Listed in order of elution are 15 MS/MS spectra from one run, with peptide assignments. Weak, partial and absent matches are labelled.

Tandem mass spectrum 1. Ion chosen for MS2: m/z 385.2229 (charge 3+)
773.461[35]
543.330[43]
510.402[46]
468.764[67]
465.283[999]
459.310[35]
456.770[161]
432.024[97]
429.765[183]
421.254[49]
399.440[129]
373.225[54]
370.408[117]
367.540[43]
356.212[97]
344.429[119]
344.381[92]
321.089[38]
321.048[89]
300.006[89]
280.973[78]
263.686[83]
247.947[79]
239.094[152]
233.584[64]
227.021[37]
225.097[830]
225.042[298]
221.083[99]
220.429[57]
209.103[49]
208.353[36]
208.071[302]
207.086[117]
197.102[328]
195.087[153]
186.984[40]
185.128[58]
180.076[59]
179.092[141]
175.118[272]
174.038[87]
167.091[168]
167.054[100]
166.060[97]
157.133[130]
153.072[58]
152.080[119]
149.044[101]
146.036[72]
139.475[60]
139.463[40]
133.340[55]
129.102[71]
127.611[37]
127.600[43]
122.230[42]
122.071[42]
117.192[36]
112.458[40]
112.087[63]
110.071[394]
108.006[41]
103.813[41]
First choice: SHALNATKRR
Assignment confidence: 99%
Theoretical neutral mass: 1152.6476 Da
Mass error: -0.6 ppm
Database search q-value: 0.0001
Assignments:
* 175.118 = y1
* 459.310 = y3
* 373.225 = y6^2+
* 429.765 = y7^2+
* 465.283 = y8^2+
* 356.212 = y9^3+
* 225.097 = b2
* 543.330 = y4-17
* 421.254 = y7-17^2+
* 456.770 = y8-17^2+
* 207.086 = b2-18
* 197.102 = a2
* 157.133 = internal AL-28
* 185.128 = internal AL
* 209.103 = internal HA
* 110.071 = imm H
* 112.087 = imm R-17

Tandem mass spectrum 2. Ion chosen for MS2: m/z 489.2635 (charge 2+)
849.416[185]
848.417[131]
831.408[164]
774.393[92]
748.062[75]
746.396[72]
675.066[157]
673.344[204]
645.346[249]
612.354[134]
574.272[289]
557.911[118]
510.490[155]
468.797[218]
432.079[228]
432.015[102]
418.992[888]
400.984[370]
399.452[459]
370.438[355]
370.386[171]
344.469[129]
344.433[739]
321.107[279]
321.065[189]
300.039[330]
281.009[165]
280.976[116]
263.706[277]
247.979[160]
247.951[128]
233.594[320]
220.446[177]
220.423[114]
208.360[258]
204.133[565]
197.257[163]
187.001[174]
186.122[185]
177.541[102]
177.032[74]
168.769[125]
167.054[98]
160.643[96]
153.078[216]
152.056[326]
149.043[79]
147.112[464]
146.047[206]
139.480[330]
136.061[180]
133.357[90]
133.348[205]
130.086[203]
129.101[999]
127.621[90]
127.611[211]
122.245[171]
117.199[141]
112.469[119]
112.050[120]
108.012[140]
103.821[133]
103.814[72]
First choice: SRVCQVTGK
Assignment confidence: 70%
Assignments:
* 147.112 = y1
* 204.133 = y2
* 574.272 = b5
* 673.344 = b6
* 774.393 = b7
* 831.408 = b8
* 129.101 = y1-18
* 130.086 = y1-17
* 186.122 = y2-18
* 645.346 = a6
* 746.396 = a7

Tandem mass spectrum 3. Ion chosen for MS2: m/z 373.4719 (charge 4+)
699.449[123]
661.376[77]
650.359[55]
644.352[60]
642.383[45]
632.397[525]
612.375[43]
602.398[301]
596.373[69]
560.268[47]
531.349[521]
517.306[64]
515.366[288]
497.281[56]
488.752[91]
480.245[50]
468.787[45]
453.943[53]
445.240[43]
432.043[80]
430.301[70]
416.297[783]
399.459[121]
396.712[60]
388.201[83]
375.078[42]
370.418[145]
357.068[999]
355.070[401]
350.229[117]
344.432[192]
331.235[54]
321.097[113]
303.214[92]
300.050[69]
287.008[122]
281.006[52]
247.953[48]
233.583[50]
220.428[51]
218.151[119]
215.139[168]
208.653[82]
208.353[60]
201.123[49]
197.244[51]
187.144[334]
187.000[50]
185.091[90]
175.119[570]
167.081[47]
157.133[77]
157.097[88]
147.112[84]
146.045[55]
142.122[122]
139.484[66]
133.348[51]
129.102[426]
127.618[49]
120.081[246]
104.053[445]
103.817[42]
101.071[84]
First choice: DALSVLYDVVLKR
Assignment confidence: 25%
Assignments:
* 175.119 = y1
* 303.214 = y2
* 416.297 = y3
* 208.653 = y3^2+
* 515.366 = y4
* 650.359 = b12-17^2+

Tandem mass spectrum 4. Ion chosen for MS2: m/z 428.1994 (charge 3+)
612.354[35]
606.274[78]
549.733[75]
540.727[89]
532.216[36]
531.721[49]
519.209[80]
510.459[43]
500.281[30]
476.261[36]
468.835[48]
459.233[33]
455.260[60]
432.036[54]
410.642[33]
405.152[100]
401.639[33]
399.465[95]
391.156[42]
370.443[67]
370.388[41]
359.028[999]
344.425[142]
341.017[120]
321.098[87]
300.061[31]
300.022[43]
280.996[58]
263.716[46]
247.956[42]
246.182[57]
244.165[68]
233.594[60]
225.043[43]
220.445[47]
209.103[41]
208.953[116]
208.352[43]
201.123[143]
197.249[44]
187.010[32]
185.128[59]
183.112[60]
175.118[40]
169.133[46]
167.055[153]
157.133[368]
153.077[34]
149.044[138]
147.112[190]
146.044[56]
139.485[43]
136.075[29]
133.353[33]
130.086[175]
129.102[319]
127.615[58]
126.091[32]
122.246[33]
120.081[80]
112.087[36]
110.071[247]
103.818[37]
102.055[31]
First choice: unassigned

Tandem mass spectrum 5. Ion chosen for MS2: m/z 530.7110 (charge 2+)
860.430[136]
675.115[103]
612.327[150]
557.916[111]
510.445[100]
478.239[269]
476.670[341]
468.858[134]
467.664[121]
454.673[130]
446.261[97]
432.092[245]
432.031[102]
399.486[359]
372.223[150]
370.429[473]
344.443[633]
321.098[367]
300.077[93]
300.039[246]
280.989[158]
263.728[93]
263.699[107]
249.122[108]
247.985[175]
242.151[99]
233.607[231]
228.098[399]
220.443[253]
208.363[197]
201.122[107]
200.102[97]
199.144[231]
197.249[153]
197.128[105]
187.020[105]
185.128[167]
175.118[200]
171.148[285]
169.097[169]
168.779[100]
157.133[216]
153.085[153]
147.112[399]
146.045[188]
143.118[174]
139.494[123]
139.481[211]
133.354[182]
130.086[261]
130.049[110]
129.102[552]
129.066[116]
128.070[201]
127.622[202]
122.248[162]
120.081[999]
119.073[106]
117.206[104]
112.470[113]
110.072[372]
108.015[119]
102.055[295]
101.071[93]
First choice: unassigned

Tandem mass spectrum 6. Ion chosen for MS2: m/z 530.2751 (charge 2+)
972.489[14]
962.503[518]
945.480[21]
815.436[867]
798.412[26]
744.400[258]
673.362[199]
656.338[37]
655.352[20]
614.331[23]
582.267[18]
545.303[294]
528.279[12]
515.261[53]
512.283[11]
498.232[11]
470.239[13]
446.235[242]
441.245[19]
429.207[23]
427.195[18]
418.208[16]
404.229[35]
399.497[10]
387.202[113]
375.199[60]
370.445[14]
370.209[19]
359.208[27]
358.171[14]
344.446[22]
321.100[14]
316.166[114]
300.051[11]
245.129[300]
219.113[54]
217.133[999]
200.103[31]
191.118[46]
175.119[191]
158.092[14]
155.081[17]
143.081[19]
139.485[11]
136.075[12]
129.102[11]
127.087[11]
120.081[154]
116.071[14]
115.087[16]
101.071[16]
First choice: none found

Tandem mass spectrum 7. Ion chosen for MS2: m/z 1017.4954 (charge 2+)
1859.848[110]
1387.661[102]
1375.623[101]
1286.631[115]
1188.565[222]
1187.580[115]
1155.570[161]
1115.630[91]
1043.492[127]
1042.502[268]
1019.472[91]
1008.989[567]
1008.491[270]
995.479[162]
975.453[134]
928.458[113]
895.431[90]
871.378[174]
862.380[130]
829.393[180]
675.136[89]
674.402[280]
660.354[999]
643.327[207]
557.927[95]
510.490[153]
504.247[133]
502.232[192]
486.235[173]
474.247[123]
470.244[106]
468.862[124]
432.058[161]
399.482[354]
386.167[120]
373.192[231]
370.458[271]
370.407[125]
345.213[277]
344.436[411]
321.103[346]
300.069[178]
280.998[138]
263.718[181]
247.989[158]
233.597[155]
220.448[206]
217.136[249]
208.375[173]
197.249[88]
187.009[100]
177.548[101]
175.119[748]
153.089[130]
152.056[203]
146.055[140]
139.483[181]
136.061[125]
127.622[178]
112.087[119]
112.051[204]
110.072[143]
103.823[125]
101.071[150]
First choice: MIQEQTMLNVADNSGARR
Assignment confidence: 90%
Theoretical neutral mass: 2032.9782 Da
Mass error: -1.0 ppm
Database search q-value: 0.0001
Assignments:
* 175.119 = y1
* 660.354 = y6
* 895.431 = y16^2+
* 373.192 = b3
* 502.232 = b4
* 862.380 = b7
* 975.453 = b8
* 1188.565 = b10
* 1859.848 = b17
* 643.327 = y6-17
* 829.393 = y8-17
* 928.458 = y9-17
* 1042.502 = y10-17
* 1155.570 = y11-17
* 1286.631 = y12-17
* 1387.661 = y13-17
* 217.136 = a2
* 1008.491 = precursor-18^2+
* 1008.989 = precursor-17^2+
* 386.167 = internal QEQ
* 101.071 = imm Q
* 112.087 = imm R-17

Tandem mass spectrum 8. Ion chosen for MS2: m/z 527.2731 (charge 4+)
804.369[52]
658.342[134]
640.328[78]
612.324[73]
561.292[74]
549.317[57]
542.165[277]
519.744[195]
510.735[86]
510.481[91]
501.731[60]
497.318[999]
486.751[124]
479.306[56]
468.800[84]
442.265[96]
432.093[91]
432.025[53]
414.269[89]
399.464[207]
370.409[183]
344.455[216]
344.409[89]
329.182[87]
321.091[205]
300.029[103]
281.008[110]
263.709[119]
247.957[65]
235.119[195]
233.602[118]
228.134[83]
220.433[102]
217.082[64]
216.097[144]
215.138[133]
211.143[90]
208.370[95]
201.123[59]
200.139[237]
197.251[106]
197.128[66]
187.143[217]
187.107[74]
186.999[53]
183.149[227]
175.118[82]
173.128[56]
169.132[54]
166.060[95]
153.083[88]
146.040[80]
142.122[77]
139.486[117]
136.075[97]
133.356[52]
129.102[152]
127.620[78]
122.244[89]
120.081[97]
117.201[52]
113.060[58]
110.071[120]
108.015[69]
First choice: none found

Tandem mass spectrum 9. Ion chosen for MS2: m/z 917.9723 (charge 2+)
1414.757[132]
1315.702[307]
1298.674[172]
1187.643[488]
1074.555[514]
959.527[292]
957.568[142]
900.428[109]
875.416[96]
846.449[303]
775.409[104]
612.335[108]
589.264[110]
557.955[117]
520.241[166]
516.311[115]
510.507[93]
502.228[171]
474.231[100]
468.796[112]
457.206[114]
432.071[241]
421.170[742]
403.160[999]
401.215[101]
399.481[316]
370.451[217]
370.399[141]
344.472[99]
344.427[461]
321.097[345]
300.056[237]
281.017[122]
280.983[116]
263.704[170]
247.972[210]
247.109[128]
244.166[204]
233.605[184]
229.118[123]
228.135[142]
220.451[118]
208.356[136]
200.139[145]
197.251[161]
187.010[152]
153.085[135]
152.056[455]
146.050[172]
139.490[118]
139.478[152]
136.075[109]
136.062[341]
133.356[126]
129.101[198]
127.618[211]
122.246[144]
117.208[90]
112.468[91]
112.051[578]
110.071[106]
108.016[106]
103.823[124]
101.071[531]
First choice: EYQVQLDIAMQSGKPK
Assignment confidence: 99%
Theoretical neutral mass: 1833.9295 Da
Mass error: +0.3 ppm
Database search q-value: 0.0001
Assignments:
* 244.166 = y2
* 516.311 = y5
* 775.409 = y7
* 846.449 = y8
* 959.527 = y9
* 1074.555 = y10
* 1187.643 = y11
* 1315.702 = y12
* 1414.757 = y13
* 421.170 = b3
* 520.241 = b4
* 129.101 = y1-18
* 1298.674 = y12-17
* 403.160 = b3-18
* 502.228 = b4-18
* 401.215 = internal QSGK
* 101.071 = imm Q
* 136.075 = imm Y

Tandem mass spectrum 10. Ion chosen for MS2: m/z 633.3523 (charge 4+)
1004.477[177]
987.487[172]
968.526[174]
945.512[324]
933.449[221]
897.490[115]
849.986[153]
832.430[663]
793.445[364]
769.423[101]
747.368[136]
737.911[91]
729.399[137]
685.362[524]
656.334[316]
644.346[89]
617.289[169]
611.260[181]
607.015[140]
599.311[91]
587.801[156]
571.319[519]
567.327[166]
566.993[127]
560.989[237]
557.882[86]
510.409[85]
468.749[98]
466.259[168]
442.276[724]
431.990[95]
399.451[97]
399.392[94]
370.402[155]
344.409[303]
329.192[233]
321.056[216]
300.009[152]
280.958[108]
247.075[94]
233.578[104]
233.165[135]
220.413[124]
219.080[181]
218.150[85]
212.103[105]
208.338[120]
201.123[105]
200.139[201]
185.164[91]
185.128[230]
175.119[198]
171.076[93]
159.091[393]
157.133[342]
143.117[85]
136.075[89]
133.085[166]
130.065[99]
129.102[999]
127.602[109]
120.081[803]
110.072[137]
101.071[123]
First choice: unknown
Seems to contain ions of: RVEVDGIQAWWDLDAK, 3+, precursor 634.32. Ions: y2 218.150, b5 599.311, b6 656.334, y6 747.368, b7 769.423, y7 933.449, y8 1004.477

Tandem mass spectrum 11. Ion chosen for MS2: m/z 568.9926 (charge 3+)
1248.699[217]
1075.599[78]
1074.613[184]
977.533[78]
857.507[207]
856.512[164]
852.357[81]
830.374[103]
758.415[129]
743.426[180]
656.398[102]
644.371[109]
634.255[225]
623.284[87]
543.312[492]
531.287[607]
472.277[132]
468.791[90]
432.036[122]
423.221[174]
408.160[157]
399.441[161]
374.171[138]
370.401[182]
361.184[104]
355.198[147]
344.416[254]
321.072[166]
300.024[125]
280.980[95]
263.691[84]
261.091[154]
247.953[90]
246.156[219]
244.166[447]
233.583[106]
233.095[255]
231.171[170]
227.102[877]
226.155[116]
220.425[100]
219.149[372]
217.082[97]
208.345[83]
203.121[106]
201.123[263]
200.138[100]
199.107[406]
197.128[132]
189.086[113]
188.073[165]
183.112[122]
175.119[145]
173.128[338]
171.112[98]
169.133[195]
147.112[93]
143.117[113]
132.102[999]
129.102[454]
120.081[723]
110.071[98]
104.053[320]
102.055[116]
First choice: SEKFMKIISLAPEVL
Assignment confidence: 90%
Theoretical neutral mass: 1703.9532 Da
Mass error: +1.6 ppm
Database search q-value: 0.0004
Assignments:
* 132.102 = y1
* 231.171 = y2
* 217.082 = b2
* 623.284 = b5
* 1248.699 = b11
* 189.086 = a2
* 102.055 = imm E
* 104.053 = imm M
* 120.081 = imm F
Another precursor seems to contribute: FVESVDVAVNLGIDAR, 3+, precursor 568.64. Ions: y1 175.119, y2 246.156, y3 361.184, y5 531.287, y6 644.371, y7 758.415

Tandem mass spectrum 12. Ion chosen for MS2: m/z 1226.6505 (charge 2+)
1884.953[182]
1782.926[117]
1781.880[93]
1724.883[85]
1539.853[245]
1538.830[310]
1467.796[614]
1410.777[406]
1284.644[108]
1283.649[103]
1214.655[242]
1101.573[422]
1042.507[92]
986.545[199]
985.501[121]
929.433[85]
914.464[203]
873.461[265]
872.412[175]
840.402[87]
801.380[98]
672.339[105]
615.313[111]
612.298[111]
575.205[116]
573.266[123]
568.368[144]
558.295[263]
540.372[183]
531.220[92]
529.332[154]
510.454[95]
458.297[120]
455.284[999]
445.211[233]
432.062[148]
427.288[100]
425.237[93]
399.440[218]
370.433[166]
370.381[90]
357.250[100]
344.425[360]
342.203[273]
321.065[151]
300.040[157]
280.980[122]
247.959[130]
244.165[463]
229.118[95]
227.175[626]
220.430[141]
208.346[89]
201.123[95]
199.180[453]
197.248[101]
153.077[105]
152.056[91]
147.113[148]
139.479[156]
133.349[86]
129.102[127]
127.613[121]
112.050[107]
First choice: LLIDICGGEAGPVIDITNEATLPK
Assignment confidence: 99%
Theoretical neutral mass: 2451.2931 Da
Mass error: -2.7 ppm
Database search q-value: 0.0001
Assignments:
* 147.113 = y1
* 244.165 = y2
* 357.250 = y3
* 458.297 = y4
* 529.332 = y5
* 873.461 = y8
* 986.545 = y9
* 1101.573 = y10
* 1214.655 = y11
* 1410.777 = y13
* 1467.796 = y14
* 1538.830 = y15
* 1724.883 = y17
* 1884.953 = y19
* 227.175 = b2
* 455.284 = b4
* 568.368 = b5
* 914.464 = b9
* 985.501 = b10
* 1042.507 = b11
* 129.102 = y1-18
* 199.180 = a2
* 427.288 = a4
* 540.372 = a5
* 201.123 = internal ID-28
* 229.118 = internal ID
* 342.203 = internal LID
* 425.237 = internal PVID
* 445.211 = internal IDIC

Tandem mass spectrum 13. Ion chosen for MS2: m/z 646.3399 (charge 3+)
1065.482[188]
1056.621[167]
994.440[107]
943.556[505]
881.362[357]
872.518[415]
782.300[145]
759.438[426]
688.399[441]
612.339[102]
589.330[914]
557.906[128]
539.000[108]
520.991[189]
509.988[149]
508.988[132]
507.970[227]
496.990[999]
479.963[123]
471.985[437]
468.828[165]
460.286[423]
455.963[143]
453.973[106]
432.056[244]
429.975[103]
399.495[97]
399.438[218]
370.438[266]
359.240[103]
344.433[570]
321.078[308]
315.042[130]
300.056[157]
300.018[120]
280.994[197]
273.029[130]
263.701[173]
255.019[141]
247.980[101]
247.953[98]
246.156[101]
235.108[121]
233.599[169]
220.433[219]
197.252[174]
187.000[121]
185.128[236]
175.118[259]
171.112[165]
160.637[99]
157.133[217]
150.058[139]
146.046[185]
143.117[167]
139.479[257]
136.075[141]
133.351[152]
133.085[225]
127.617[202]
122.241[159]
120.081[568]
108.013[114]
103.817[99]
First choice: FDFDEQVLAIAVETLAR
Assignment confidence: 99%
Theoretical neutral mass: 1935.9942 Da
Mass error: +1.9 ppm
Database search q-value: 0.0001
Assignments:
* 175.118 = y1
* 246.156 = y2
* 359.240 = y3
* 460.286 = y4
* 589.330 = y5
* 688.399 = y6
* 759.438 = y7
* 872.518 = y8
* 943.556 = y9
* 782.300 = b6
* 881.362 = b7
* 994.440 = b8
* 1065.482 = b9
* 235.108 = a2
* 120.081 = imm F

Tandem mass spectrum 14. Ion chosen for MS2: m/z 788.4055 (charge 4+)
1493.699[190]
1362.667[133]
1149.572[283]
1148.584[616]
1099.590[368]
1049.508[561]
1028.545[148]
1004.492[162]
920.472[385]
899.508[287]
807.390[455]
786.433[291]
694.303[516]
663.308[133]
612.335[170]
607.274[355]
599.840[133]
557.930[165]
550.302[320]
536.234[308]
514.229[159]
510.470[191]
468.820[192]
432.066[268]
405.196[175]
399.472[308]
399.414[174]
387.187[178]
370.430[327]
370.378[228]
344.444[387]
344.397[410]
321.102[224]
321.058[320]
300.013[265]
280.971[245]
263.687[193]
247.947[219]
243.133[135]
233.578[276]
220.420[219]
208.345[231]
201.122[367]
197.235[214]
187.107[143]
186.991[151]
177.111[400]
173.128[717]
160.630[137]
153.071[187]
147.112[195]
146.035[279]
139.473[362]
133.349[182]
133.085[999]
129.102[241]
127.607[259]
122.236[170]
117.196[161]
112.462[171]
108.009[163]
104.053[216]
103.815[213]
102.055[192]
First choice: SITKDQIIEAVAAMSVMDVVELISAMEEK
Assignment confidence: 99%
Theoretical neutral mass: 3149.5910 Da
Mass error: +0.6 ppm
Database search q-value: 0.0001
Assignments:
* 147.112 = y1
* 405.196 = y3
* 536.234 = y4
* 607.274 = y5
* 694.303 = y6
* 807.390 = y7
* 920.472 = y8
* 1049.508 = y9
* 1148.584 = y10
* 1362.667 = y12
* 1493.699 = y13
* 201.122 = b2
* 786.433 = b7
* 899.508 = b8
* 1028.545 = b9
* 1099.590 = b10
* 550.302 = b10^2+
* 599.840 = b11^2+
* 129.102 = y1-18
* 387.187 = y3-18
* 173.128 = a2
* 102.055 = imm E
* 104.053 = imm M

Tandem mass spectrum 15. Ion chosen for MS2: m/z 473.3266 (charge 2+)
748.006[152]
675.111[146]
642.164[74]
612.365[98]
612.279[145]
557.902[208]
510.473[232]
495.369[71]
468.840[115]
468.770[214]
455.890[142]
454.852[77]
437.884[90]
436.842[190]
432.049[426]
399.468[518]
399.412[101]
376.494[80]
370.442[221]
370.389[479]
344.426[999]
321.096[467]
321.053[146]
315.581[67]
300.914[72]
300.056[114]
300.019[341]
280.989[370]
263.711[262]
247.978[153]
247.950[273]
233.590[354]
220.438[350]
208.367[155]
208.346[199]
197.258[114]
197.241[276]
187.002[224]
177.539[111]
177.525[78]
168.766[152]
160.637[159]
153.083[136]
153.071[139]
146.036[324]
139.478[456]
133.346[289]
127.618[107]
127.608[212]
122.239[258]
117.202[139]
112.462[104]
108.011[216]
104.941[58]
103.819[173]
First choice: unassigned

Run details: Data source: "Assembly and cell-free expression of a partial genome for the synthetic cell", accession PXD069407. A multicistronic plasmid carrying several genes relevant to a synthetic cell, forming a partial minimal genome, was expressed in the recombinant PURE cell-free system. PURE reactions (37 °C, 16 h) digested overnight with trypsin in ammonium bicarbonate; nano-LC C18 (50 cm, 105 min gradient) on Q Exactive Plus, data-dependent top-10 HCD. The digestion used trypsin.